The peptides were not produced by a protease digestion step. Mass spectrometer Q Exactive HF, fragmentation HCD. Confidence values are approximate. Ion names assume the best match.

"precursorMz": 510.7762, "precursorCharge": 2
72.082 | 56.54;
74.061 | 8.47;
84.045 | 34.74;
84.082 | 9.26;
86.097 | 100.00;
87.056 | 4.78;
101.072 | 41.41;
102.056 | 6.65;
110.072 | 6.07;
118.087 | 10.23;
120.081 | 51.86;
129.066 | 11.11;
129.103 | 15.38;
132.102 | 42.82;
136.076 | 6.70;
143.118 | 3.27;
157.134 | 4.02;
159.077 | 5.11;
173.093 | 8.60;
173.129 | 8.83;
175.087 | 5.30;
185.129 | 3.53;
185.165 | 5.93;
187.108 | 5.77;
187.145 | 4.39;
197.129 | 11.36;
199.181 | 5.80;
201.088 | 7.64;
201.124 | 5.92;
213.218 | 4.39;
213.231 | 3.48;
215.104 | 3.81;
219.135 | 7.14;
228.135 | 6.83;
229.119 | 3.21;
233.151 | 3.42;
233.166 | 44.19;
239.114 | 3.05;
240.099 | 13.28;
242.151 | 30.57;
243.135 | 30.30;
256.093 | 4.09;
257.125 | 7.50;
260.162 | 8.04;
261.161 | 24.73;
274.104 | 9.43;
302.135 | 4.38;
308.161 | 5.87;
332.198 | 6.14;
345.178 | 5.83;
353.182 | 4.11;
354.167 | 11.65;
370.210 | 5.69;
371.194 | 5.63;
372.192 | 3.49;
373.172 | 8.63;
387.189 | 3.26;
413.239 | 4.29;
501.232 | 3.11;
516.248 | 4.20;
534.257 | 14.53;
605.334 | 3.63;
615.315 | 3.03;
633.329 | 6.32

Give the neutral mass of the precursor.
The calculation (m/z − 1.00728) × 2 returns 1019.538 Da.

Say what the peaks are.
132.10,y1
260.16,y2
261.16,b2
332.20,b3
534.26,b5
633.33,b6
242.15,y2-H2O
243.14,y2-NH3
370.21,y3-H2O
371.19,y3-NH3
516.25,b5-H2O
615.32,b6-H2O
233.17,a2
605.33,a6
157.13,internal LA-CO
159.08,internal AS
185.13,internal LA
187.11,internal DV-CO
215.10,internal DV
228.14,internal VQ
256.09,internal ASD-H2O
257.13,internal QQ
274.10,internal ASD
302.14,internal SDV
373.17,internal ASDV
387.19,internal LASD
72.08,immonium V
84.05,immonium Q-NH3
86.10,immonium L/I
101.07,immonium Q
120.08,immonium F

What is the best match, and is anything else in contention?
FLASDVQQL
Confidence in the match: secure

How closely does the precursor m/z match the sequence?
Calculated m/z 510.7717 implies an error of +8.9 ppm.

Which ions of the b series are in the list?
b2, b3, b5 and b6.

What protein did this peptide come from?
Differentially expressed in FDCP 8 homolog (DEF8, Q6ZN54), residues 138 to 146.

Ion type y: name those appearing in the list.
y1 and y2.